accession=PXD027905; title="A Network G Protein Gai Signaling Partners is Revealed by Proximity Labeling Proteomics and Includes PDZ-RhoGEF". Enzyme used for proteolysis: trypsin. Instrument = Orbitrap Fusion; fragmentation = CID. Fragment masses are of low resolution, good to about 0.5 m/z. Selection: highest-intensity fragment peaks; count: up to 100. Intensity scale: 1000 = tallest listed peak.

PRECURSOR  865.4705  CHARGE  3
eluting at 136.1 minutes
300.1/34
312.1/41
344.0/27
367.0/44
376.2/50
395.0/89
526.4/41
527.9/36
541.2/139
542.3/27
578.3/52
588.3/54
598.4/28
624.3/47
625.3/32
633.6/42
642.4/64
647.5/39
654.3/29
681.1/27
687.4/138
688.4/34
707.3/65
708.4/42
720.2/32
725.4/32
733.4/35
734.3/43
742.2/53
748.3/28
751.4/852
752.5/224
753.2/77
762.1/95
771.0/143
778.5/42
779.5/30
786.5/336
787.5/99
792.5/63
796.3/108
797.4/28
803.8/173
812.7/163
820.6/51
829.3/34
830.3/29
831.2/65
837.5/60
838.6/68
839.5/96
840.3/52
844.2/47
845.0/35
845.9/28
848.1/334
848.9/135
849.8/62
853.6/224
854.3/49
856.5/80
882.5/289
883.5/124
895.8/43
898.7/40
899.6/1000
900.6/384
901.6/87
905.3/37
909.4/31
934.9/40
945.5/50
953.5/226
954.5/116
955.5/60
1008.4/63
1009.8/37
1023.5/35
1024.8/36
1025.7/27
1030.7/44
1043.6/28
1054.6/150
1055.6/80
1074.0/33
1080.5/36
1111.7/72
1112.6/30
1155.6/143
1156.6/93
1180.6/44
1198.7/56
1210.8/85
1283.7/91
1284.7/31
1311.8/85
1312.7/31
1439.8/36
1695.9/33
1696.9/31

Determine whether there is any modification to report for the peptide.
Yes, the following: a TMT 6/10/11-plex tag on the N-terminus.

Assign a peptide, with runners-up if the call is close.
1. [TMT6plex]-MNLVVIPDSLQTTAMPQTLHR	99%

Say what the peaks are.
312.1: y(2) | 376.2: y(6)++ | 526.4: y(4) | 578.3: y(10)++ | 588.3: b(3) | 642.4: y(11)++ | 687.4: b(4) | 688.4: b(4) isotope | 751.4: y(6) | 752.5: y(6) isotope | 762.1: b(12)-H2O++ | 771.0: b(12)++ | 786.5: b(5) | 787.5: b(5) isotope | 812.7: b(13)-H2O++ | 839.5: y(15)-H2O++ | 848.1: b(14)-H2O++ | 882.5: y(7) | 883.5: y(7) isotope | 899.6: b(6) | 900.6: b(6) isotope | 953.5: y(8) | 1054.6: y(9) | 1055.6: y(9) isotope | 1111.7: b(8) | 1112.6: b(8) isotope | 1155.6: y(10) | 1156.6: y(10) isotope | 1198.7: b(9) | 1210.8: b(20)++ | 1283.7: y(11) | 1284.7: y(11) isotope | 1311.8: b(10) | 1312.7: b(10) isotope | 1439.8: b(11)